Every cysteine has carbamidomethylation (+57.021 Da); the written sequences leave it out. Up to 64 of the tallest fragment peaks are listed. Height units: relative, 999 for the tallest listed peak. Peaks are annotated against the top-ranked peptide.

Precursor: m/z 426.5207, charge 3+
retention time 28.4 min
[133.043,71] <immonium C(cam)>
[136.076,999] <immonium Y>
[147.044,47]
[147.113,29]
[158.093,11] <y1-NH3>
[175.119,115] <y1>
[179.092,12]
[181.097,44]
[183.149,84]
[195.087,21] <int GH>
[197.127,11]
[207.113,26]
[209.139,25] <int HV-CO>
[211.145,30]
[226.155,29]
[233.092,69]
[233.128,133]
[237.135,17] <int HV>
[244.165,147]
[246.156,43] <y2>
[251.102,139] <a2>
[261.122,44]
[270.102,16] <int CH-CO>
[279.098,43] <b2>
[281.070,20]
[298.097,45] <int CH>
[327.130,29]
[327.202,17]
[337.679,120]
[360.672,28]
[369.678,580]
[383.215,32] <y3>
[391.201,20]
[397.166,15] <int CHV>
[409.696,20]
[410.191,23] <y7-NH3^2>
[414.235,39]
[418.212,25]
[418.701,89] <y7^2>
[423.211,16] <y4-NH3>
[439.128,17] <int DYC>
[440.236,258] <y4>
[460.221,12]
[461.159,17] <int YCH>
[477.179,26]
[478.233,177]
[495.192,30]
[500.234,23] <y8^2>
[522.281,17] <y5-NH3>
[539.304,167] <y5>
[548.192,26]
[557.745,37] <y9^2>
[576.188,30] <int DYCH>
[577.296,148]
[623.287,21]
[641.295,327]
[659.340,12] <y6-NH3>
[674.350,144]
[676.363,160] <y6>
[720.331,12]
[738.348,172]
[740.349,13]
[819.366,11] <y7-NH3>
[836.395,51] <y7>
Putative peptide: YDYCHVGHAR
Match confidence: very high, 99%
PTMs: only the fixed ones; Formula: C55H76N18O16S; Theoretical neutral mass: 1276.5407 Da; Intensity explained: 48%; Protein match: Cysteine--tRNA ligase (cysS, Q1LPF5); Location: 64-73; Specificity: one end was not made by the enzyme

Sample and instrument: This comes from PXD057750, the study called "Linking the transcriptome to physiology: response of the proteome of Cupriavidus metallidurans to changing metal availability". Sampled organism(s): Cupriavidus metallidurans CH34. Cupriavidus metallidurans CH34 and its plasmid-free derivative AE104 were challenged with a toxic metal mix or starved of metals with EDTA and compared with untreated controls. Label-free bottom-up proteomics measured the proteome changes after 3 hours (1.5 cell duplications), in soluble and membrane fractions. Experimental condition: medium: Tris-buffered mineral salt medium with sodium gluconate. The protease used was trypsin. Spectra were acquired by HCD fragmentation; the instrument was Orbitrap Exploris 480.